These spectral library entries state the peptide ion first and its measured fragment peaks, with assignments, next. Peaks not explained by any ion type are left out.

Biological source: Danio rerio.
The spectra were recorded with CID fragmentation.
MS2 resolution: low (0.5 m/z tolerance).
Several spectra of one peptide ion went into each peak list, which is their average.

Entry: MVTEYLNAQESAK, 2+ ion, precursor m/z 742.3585
305.20 292 = y3
434.40 344 = y4
443.20 216 = b4-H2O
461.20 195 = b4
562.40 490 = y5
606.40 229 = b5-H2O
624.40 250 = b5
627.40 534 = y11(2+)
633.40 393 = y6
634.40 183 = y6 isotope
719.40 621 = b6-H2O
720.40 346 = b6-H2O isotope
733.40 999 = parent-H2O(2+)
737.40 263 = b6
747.40 332 = y7
860.60 773 = y8
861.60 392 = y8 isotope
905.40 224 = b8-NH3
922.40 184 = b8
1023.60 672 = y9
1024.60 283 = y9 isotope
1050.60 233 = b9
1179.60 233 = b10
1253.60 247 = y11
Est. probability: 99%

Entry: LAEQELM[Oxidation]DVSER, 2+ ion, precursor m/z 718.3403
304.00 211 = y2
391.00 999 = y3
490.20 308 = y4
553.20 246 = b5-H2O
605.20 667 = y5
684.40 288 = b6
709.20 543 = parent-H2O(2+)
734.20 281 = y6-H2O
752.20 634 = y6
831.40 193 = b7
865.40 775 = y7
866.40 243 = y7 isotope
946.40 253 = b8
994.40 304 = y8
1045.40 522 = b9
1046.40 284 = b9 isotope
1122.40 239 = y9
Est. probability: 99%